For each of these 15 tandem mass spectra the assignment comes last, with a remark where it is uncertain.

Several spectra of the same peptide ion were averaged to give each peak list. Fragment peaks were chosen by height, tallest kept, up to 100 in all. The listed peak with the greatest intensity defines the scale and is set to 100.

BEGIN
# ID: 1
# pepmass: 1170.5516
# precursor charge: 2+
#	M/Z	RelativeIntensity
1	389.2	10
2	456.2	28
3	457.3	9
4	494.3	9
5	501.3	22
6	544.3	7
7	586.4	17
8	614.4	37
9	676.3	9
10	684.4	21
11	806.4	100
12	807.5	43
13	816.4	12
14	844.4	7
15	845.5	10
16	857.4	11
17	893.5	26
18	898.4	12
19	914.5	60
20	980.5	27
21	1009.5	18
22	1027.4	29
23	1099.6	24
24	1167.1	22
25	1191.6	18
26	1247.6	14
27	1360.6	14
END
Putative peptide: NQAAAMGGNVIYGISSPSQGMLSS
Confidence: probable
Could also be: nothing close
Theoretical neutral mass: 2339.0886 Da
Matched intensity: 65%
Interpreted peaks:
m/z 456.2: b(5)
m/z 457.3: b(5) M+1
m/z 494.3: y(5)
m/z 684.4: b(8)-NH3
m/z 806.4: y(8)
m/z 807.5: y(8) M+1
m/z 893.5: y(9)
m/z 914.5: b(10)
m/z 980.5: y(10)
m/z 1009.5: b(11)-H2O
m/z 1027.4: b(11)
m/z 1247.6: b(13)
m/z 1360.6: b(14)

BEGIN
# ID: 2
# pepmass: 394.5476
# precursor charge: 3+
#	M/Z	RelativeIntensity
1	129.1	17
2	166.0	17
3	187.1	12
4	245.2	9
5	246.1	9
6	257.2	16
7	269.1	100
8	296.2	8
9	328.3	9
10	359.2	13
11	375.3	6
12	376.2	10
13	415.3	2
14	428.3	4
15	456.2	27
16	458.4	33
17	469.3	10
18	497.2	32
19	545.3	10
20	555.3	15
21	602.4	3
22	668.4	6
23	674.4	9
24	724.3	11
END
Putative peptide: MHPMLNIAVR
Confidence: probable
Could also be: nothing close
Theoretical neutral mass: 1180.6209 Da
Matched intensity: 60%
Interpreted peaks:
m/z 257.2: y(2)-NH3
m/z 269.1: b(2)
m/z 328.3: y(3)-NH3
m/z 458.4: y(4)
m/z 469.3: a(4)
m/z 497.2: b(4)
m/z 555.3: y(5)-NH3
m/z 668.4: y(6)-NH3
m/z 724.3: b(6)

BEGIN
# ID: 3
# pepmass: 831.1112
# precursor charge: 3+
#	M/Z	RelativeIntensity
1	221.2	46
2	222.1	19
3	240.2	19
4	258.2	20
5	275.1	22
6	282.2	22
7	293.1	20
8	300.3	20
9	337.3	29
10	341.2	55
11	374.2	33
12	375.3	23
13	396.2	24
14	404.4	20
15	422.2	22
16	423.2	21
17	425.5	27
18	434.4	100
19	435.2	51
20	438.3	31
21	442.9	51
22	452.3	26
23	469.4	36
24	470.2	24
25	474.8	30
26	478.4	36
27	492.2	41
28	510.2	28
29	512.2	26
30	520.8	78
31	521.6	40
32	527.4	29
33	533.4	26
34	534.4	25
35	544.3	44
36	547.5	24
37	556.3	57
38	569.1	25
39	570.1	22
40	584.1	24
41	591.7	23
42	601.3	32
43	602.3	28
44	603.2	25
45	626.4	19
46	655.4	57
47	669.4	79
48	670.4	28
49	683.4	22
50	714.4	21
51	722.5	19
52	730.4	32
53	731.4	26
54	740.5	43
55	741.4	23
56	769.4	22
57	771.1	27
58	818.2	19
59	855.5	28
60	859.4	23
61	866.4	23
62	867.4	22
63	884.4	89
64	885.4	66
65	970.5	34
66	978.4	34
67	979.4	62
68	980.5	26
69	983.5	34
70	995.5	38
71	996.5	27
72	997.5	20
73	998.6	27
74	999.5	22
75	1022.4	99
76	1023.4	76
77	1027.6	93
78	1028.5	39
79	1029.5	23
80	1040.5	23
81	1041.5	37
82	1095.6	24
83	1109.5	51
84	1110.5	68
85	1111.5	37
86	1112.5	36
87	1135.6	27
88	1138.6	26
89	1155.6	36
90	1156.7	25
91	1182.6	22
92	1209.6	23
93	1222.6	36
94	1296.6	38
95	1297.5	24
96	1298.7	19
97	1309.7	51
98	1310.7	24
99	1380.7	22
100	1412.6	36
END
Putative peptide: DPSLPVIIYPAAVQGDDAPGQIVR
Confidence: secure
Could also be: nothing close
Theoretical neutral mass: 2490.3118 Da
Matched intensity: 21%
Interpreted peaks:
m/z 258.2: y(4)++
m/z 282.2: b(3)-H2O
m/z 300.3: b(3)
m/z 510.2: b(5)
m/z 669.4: y(6)
m/z 670.4: y(6) M+1
m/z 722.5: b(7)
m/z 740.5: y(7)
m/z 741.4: y(7) M+1
m/z 855.5: y(8)
m/z 970.5: y(9)
m/z 998.6: b(9)
m/z 999.5: b(9) M+1
m/z 1027.6: y(10)
m/z 1028.5: y(10) M+1
m/z 1040.5: y(20)++
m/z 1095.6: b(10)
m/z 1109.5: b(22)++
m/z 1138.6: y(11)-NH3 or a(11)
m/z 1155.6: y(11)
m/z 1156.7: y(11) M+1

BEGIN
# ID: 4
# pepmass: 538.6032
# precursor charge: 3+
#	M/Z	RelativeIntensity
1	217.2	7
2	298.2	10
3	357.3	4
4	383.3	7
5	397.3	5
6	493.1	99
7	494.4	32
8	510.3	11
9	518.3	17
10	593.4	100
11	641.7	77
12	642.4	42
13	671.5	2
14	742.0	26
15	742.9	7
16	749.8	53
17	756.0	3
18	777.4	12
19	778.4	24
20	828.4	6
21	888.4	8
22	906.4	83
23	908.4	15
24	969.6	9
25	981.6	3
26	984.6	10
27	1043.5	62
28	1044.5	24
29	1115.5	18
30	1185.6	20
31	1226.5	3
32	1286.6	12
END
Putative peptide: LTLTAAHEMQDIDR
Confidence: probable
Could also be: nothing close
Theoretical neutral mass: 1612.7879 Da
Matched intensity: 45%
Interpreted peaks:
m/z 518.3: y(4)
m/z 593.4: y(10)++
m/z 742.0: y(13)-H2O++
m/z 777.4: y(6)
m/z 888.4: y(7)-H2O
m/z 906.4: y(7)
m/z 1043.5: y(8)
m/z 1044.5: y(8) M+1
m/z 1185.6: y(10)
m/z 1286.6: y(11)

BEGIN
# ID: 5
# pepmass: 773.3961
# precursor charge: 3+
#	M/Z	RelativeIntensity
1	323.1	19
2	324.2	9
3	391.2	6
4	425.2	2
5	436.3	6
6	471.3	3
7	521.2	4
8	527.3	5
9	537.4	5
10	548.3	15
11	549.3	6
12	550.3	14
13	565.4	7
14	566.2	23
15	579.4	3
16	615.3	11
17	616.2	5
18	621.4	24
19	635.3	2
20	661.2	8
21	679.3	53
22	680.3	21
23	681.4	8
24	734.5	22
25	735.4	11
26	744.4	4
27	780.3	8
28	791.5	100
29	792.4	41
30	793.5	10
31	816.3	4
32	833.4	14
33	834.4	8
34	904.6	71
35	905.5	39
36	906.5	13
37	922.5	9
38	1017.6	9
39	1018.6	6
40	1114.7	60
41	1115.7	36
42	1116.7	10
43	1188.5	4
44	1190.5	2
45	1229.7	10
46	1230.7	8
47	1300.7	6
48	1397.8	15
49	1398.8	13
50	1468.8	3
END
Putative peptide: [Acetyl]-MFEN[Deamidated]ITAAPADPILGLADLFR
Confidence: secure
Could also be: nothing close
Theoretical neutral mass: 2317.1664 Da
Matched intensity: 67%
Interpreted peaks:
m/z 548.3: b(4)-NH3
m/z 549.3: b(4)-NH3 M+1
m/z 550.3: y(4)
m/z 615.3: y(11)++
m/z 621.4: y(5)
m/z 734.5: y(6)
m/z 735.4: y(6) M+1
m/z 791.5: y(7)
m/z 792.4: y(7) M+1
m/z 833.4: b(7)-NH3
m/z 834.4: b(7)-NH3 M+1
m/z 904.6: y(8)
m/z 905.5: y(8) M+1
m/z 1017.6: y(9)
m/z 1114.7: y(10)
m/z 1115.7: y(10) M+1
m/z 1229.7: y(11)
m/z 1230.7: y(11) M+1
m/z 1300.7: y(12)
m/z 1397.8: y(13)
m/z 1398.8: y(13) M+1
m/z 1468.8: y(14)

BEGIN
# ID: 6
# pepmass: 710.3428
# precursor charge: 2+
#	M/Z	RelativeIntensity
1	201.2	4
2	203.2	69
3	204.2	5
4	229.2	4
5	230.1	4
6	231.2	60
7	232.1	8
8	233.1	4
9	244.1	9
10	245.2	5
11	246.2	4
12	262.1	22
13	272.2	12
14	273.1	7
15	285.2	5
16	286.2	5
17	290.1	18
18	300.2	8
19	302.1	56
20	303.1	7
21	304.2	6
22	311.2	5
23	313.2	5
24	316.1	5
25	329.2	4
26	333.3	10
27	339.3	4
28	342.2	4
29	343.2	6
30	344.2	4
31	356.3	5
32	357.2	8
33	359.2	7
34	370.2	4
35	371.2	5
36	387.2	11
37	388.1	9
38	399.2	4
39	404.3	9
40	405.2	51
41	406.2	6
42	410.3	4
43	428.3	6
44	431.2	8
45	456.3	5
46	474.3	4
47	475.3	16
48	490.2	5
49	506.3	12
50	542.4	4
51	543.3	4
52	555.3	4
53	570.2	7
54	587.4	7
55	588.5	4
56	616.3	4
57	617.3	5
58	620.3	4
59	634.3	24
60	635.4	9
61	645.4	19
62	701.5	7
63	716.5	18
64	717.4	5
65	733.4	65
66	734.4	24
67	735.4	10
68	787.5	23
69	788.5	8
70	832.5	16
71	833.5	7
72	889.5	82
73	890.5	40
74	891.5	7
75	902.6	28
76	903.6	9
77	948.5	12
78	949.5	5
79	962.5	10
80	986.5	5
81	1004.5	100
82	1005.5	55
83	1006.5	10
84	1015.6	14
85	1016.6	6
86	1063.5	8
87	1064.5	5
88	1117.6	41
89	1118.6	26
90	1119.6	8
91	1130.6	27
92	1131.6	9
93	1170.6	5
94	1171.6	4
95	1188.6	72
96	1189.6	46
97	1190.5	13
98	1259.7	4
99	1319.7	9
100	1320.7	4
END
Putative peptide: C[Carbamidomethyl]EDLDAAGIAASVK
Confidence: secure
Could also be: nothing close
Theoretical neutral mass: 1418.6711 Da
Matched intensity: 24%
Interpreted peaks:
m/z 229.2: y(2)-NH3
m/z 246.2: y(2)
m/z 262.1: a(2)
m/z 272.2: b(2)-H2O
m/z 290.1: b(2)
m/z 333.3: y(3)
m/z 387.2: b(3)-H2O
m/z 404.3: y(4)
m/z 405.2: b(3)
m/z 406.2: b(3) M+1
m/z 475.3: y(5)
m/z 490.2: a(4)
m/z 645.4: y(7)
m/z 716.5: y(8)
m/z 717.4: y(8) M+1
m/z 787.5: y(9)
m/z 788.5: y(9) M+1
m/z 832.5: b(8)
m/z 833.5: b(8) M+1
m/z 902.6: y(10)
m/z 903.6: y(10) M+1
m/z 1015.6: y(11)
m/z 1130.6: y(12)
m/z 1131.6: y(12) M+1
m/z 1259.7: y(13)

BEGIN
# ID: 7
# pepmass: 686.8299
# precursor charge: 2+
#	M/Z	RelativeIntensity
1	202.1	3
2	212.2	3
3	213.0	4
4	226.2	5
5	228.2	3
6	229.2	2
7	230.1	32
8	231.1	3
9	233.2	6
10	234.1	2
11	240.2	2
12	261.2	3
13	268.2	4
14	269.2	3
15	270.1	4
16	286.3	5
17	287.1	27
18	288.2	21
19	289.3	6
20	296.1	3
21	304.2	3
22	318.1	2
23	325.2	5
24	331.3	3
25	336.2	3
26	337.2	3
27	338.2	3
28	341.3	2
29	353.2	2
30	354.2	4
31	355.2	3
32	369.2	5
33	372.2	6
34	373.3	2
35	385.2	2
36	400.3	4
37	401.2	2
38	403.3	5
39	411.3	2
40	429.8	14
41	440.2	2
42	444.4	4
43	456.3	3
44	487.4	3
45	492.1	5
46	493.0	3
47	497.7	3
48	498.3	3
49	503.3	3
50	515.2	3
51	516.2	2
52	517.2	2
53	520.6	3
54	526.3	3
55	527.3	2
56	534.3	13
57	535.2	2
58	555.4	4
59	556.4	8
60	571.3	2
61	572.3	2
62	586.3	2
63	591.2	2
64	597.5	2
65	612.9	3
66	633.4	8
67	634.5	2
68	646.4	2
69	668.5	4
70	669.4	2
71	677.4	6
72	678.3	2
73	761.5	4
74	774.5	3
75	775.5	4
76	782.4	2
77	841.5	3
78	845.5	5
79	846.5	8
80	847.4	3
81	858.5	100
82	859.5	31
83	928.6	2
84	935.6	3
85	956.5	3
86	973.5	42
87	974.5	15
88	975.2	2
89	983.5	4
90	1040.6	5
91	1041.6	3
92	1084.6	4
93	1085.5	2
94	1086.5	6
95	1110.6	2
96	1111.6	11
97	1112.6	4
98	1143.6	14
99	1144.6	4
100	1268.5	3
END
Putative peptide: NN[Deamidated]GIDPQVMVER
Confidence: favoured
Could also be: N[Deamidated]NGIDPQVMVER [outside chance]
Interpreted peaks for the first candidate:
m/z 202.1: a(2)
m/z 212.2: b(2)-H2O
m/z 213.0: b(2)-NH3
m/z 230.1: b(2)
m/z 270.1: b(3)-NH3
m/z 287.1: b(3)
m/z 304.2: y(2)
m/z 372.2: a(4)
m/z 400.3: b(4)
m/z 403.3: y(3)
m/z 429.8: y(7)++
m/z 498.3: b(5)-NH3
m/z 515.2: b(5)
m/z 534.3: y(4)
m/z 535.2: y(4) M+1
m/z 633.4: y(5)
m/z 634.5: y(5) M+1
m/z 761.5: y(6)
m/z 841.5: y(7)-NH3
m/z 858.5: y(7)
m/z 859.5: y(7) M+1
m/z 956.5: y(8)-NH3
m/z 973.5: y(8)
m/z 974.5: y(8) M+1
m/z 1086.5: y(9)
m/z 1143.6: y(10)
m/z 1144.6: y(10) M+1

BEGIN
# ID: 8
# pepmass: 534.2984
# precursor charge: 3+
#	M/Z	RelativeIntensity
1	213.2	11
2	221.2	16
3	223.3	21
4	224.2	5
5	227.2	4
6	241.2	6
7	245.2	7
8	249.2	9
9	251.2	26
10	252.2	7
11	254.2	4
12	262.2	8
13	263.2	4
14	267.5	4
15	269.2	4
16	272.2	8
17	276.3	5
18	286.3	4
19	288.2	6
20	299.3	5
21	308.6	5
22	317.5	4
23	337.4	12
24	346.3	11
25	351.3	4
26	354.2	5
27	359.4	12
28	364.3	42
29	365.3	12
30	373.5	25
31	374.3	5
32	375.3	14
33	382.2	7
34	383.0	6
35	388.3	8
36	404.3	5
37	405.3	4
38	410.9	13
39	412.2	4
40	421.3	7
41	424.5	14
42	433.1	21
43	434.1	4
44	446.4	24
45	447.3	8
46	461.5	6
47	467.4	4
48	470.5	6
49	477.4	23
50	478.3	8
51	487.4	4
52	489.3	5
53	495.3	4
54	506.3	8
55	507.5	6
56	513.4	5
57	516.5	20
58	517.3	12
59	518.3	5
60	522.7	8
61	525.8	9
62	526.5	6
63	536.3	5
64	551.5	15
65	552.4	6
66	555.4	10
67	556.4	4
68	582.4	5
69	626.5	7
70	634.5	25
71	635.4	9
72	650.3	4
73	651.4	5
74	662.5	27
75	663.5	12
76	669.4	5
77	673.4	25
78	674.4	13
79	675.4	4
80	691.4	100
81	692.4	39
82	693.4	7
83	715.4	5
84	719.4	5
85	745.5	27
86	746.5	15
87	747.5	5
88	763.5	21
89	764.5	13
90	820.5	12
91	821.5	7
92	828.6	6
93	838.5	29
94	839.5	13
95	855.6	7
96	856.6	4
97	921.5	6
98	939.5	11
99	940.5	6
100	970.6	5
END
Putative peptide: HIILGQTFGTSALSR
Confidence: secure
Could also be: nothing close
Theoretical neutral mass: 1599.8733 Da
Matched intensity: 58%
Interpreted peaks:
m/z 223.3: a(2)
m/z 245.2: y(2)-NH3
m/z 251.2: b(2)
m/z 262.2: y(2)
m/z 346.3: y(7)++ or b(3)-H2O
m/z 364.3: b(3)
m/z 365.3: b(3) M+1
m/z 373.5: b(7)-H2O++
m/z 375.3: y(3)
m/z 382.2: b(7)++
m/z 410.9: y(8)-H2O++
m/z 446.4: y(4)
m/z 447.3: y(4) M+1
m/z 477.4: b(4)
m/z 478.3: b(4) M+1
m/z 634.5: y(6) or a(6)
m/z 662.5: b(6)
m/z 663.5: b(6) M+1
m/z 673.4: y(7)-H2O
m/z 674.4: y(7)-H2O M+1
m/z 691.4: y(7)
m/z 692.4: y(7) M+1
m/z 745.5: b(7)-H2O
m/z 746.5: b(7)-H2O M+1
m/z 763.5: b(7)
m/z 764.5: b(7) M+1
m/z 820.5: y(8)-H2O
m/z 838.5: y(8)
m/z 839.5: y(8) M+1
m/z 939.5: y(9)
m/z 940.5: y(9) M+1

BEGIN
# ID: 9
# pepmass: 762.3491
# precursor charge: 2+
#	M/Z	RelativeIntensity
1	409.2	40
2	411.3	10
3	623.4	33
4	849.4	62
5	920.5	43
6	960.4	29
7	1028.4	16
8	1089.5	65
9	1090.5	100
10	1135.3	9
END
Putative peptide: GYDVLQYFEMMK
Confidence: uncertain
Could also be: nothing close
Interpreted peaks:
m/z 409.2: y(3)
m/z 1089.5: y(8)

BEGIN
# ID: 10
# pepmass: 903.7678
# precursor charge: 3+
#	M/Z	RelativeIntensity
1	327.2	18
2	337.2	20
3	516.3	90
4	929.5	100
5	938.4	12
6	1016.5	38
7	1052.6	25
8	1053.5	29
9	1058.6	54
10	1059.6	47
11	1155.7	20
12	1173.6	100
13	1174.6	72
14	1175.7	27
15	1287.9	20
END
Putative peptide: GNISPSAELFYEDLDEADNIEVIR
Confidence: uncertain
Could also be: nothing close
Interpreted peaks:
m/z 516.3: y(4)
m/z 929.5: y(8)
m/z 1016.5: b(10)
m/z 1058.6: y(9)
m/z 1155.7: y(10)-H2O
m/z 1173.6: y(10)
m/z 1174.6: y(10) M+1

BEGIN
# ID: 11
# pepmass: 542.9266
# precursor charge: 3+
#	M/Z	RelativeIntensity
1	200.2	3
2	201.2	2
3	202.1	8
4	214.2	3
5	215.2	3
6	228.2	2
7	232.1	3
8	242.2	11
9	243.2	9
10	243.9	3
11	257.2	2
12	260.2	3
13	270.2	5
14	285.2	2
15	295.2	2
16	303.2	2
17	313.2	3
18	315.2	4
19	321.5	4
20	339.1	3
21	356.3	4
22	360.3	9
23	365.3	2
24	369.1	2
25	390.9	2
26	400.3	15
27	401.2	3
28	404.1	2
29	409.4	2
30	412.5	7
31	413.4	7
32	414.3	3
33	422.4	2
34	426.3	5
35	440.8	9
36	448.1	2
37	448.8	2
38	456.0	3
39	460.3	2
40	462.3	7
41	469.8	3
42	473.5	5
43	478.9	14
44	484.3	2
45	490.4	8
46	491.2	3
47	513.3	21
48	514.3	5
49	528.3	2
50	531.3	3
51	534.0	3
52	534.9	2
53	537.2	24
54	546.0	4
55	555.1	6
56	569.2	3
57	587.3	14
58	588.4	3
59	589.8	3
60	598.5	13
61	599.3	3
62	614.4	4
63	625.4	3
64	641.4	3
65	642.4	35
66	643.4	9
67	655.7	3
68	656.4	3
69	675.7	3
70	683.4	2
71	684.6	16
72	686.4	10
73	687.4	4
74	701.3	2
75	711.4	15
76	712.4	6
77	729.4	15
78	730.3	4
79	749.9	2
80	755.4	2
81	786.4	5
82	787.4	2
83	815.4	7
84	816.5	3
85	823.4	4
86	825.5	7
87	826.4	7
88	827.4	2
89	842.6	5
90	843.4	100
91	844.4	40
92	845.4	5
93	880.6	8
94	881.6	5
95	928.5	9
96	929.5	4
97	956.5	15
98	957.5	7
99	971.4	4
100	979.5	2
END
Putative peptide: QMGN[Deamidated]SEVGHVNLGAGR
Confidence: secure
Could also be: nothing close
Theoretical neutral mass: 1625.7580 Da
Matched intensity: 23%
Interpreted peaks:
m/z 242.2: b(2)-H2O
m/z 260.2: b(2)
m/z 303.2: y(3)
m/z 360.3: y(4)
m/z 440.8: y(9)++
m/z 473.5: y(5)
m/z 537.2: prec-H2O+++
m/z 587.3: y(6)
m/z 588.4: y(6) M+1
m/z 598.5: y(12)++
m/z 684.6: y(14)++
m/z 686.4: y(7)
m/z 687.4: y(7) M+1
m/z 729.4: b(7)-H2O
m/z 823.4: y(8)
m/z 880.6: y(9)
m/z 881.6: y(9) M+1
m/z 979.5: y(10)

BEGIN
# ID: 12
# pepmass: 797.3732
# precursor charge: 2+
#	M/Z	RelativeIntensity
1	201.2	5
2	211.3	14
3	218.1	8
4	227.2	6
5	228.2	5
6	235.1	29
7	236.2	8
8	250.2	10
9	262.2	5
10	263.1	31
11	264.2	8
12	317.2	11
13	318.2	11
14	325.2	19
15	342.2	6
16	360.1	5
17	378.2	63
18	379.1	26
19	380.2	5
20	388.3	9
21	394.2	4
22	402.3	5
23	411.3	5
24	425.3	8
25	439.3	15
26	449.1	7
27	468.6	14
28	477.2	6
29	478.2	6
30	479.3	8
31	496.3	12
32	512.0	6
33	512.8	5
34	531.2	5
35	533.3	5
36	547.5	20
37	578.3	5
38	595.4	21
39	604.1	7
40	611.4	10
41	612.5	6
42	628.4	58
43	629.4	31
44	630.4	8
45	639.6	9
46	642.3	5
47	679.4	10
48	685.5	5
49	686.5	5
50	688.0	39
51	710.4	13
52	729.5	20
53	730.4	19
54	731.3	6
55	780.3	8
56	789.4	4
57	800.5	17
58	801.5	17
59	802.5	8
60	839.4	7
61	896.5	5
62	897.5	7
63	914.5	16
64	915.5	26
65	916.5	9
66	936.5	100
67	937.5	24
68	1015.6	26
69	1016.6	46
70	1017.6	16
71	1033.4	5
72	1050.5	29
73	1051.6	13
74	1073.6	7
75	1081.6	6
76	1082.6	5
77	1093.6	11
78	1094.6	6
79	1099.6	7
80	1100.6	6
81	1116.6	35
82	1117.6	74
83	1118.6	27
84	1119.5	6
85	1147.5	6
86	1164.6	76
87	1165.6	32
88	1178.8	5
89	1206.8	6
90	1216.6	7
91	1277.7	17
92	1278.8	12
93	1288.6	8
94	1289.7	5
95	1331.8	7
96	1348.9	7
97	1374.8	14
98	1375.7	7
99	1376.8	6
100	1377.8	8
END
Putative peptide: DFDVTTN[Deamidated]ATPEQVR
Confidence: secure
Could also be: nothing close
Theoretical neutral mass: 1592.7318 Da
Matched intensity: 40%
Interpreted peaks:
m/z 235.1: a(2)
m/z 263.1: b(2)
m/z 360.1: b(3)-H2O
m/z 378.2: b(3)
m/z 402.3: y(3)
m/z 477.2: b(4)
m/z 531.2: y(4)
m/z 578.3: b(5)
m/z 611.4: y(5)-NH3
m/z 628.4: y(5)
m/z 629.4: y(5) M+1
m/z 679.4: b(6)
m/z 729.5: y(6)
m/z 800.5: y(7)
m/z 897.5: y(8)-H2O
m/z 915.5: y(8)
m/z 916.5: y(8) M+1
m/z 1016.6: y(9)
m/z 1017.6: y(9) M+1
m/z 1099.6: y(10)-H2O
m/z 1117.6: y(10)
m/z 1118.6: y(10) M+1
m/z 1164.6: a(11)
m/z 1216.6: y(11)
m/z 1331.8: y(12)

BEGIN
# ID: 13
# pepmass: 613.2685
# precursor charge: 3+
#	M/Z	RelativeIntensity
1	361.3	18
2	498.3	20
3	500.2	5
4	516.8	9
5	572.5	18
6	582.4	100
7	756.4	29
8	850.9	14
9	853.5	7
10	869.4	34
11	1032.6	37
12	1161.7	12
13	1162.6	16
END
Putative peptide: M[Oxidation]AEDLTEYLEEHGER
Confidence: probable
Could also be: nothing close
Theoretical neutral mass: 1836.7836 Da
Matched intensity: 55%
Interpreted peaks:
m/z 361.3: y(3)
m/z 498.3: y(4)
m/z 516.8: y(8)++
m/z 572.5: y(9)-H2O++
m/z 756.4: y(6)
m/z 869.4: y(7)
m/z 1032.6: y(8)
m/z 1161.7: y(9)

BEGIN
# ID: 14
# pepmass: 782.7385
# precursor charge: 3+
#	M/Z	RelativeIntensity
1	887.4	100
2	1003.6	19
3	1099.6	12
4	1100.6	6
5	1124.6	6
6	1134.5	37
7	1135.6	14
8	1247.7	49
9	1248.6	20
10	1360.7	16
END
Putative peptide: Q[Gln->pyro-Glu]LINTVHVDMLIVPLRDEEE
Confidence: probable
Could also be: nothing close
Theoretical neutral mass: 2345.1937 Da
Matched intensity: 98%
Interpreted peaks:
m/z 887.4: y(7)
m/z 1003.6: b(9)
m/z 1099.6: y(9)
m/z 1100.6: y(9) M+1
m/z 1134.5: b(10)
m/z 1135.6: b(10) M+1
m/z 1247.7: b(11)
m/z 1248.6: b(11) M+1
m/z 1360.7: b(12)

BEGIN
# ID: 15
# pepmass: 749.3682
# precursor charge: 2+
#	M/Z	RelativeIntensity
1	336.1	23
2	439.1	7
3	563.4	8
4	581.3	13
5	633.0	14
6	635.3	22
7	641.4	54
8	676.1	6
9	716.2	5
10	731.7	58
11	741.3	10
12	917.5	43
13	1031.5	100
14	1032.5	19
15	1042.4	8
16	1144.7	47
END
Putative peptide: ESHLNGEAEVEKR
Confidence: probable
Could also be: nothing close
Theoretical neutral mass: 1496.7219 Da
Matched intensity: 89%
Interpreted peaks:
m/z 336.1: b(3)-H2O
m/z 439.1: a(4)
m/z 563.4: b(5)-H2O
m/z 581.3: b(5)
m/z 641.4: y(11)++
m/z 676.1: y(12)-H2O++
m/z 731.7: y(6)
m/z 741.3: prec-NH3++
m/z 917.5: y(8)
m/z 1031.5: y(9)
m/z 1032.5: y(9) M+1
m/z 1144.7: y(10)

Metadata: Sampled organism(s): Escherichia coli. Fragmentation: HCD. Fragment masses are of low resolution, good to about 0.5 m/z.